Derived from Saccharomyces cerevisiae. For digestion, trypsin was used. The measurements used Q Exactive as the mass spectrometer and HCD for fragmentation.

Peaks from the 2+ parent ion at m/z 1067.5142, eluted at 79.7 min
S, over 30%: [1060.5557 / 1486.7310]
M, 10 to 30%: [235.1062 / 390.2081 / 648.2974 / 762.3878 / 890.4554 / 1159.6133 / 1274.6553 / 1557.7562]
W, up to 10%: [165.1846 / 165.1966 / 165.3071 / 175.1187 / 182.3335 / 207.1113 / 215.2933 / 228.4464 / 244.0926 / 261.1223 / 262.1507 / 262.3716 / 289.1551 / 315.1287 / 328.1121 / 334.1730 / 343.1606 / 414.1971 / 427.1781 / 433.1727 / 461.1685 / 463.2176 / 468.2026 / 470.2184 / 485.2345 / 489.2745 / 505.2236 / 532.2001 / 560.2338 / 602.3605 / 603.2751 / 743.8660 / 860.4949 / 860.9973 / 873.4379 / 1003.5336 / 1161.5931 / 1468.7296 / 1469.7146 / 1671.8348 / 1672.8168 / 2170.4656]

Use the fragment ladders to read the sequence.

The 2+ precursor ion, m/z 1067.5142, has neutral mass 2133.014 Da.

The y-ion series, read from the C-terminus, with a start of 19.018 (water plus a proton):
y1 175.1187: +156.1009 = R
y2 262.1507: +87.0320 = S
y3 390.2081: +128.0574 = Q
y4 489.2745: +99.0664 = V
y5 602.3605: +113.0860 = L/I
y6 762.3878: +160.0273 = C(+57.02)
y7 890.4554: +128.0676 = Q
y8 1003.5336: +113.0782 = L/I
y9 1060.5557: +57.0221 = G
y10 1159.6133: +99.0576 = V
y11 1274.6553: +115.0420 = D
y13 1486.7310: +212.0757 = a gap that fits D + P (order open)
y14 1557.7562: +71.0252 = A
Spacing between the final y ion and MH+: 576.26 = an open gap

The b series goes from the N-terminus, and its starting value is a proton (1.007):
b2 235.1062: +234.0989 = a gap that fits A + Y, or F + S, or H + P (order open)
b3 334.1730: +99.0668 = V
b4 463.2176: +129.0446 = E
b6 648.2974: +185.0798 = a gap that fits A + N, or G + Q (order open)

From b 463.2176, y 1557.7562 and the neutral mass: 114.05 = N

Putting the steps together: <234.0989>VENA<212.0757>DVGLQC[Carbamidomethyl]LVQSR. This is not a full sequence. L is written for L/I.

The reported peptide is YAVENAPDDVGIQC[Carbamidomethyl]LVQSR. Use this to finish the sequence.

- YA: calculated 234.100, observed 234.0989
- PD: calculated 212.080, observed 212.0757
The peptide's calculated mass is 2133.016 Da.

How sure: 99%
Labelled peaks:
175.1187	y1
262.1507	y2
390.2081	y3
489.2745	y4
602.3605	y5
762.3878	y6
890.4554	y7
1003.5336	y8
1060.5557	y9
1159.6133	y10
1274.6553	y11
1486.7310	y13
743.8660	y13++
1557.7562	y14
235.1062	b2
334.1730	b3
463.2176	b4
648.2974	b6
1468.7296	y13-H2O
1469.7146	y13-NH3
560.2338	b5-NH3
207.1113	a2
244.0926	int. EN
315.1287	int. ENA
328.1121	int. PDD
343.1606	int. VEN
414.1971	int. AVEN
427.1781	int. PDDV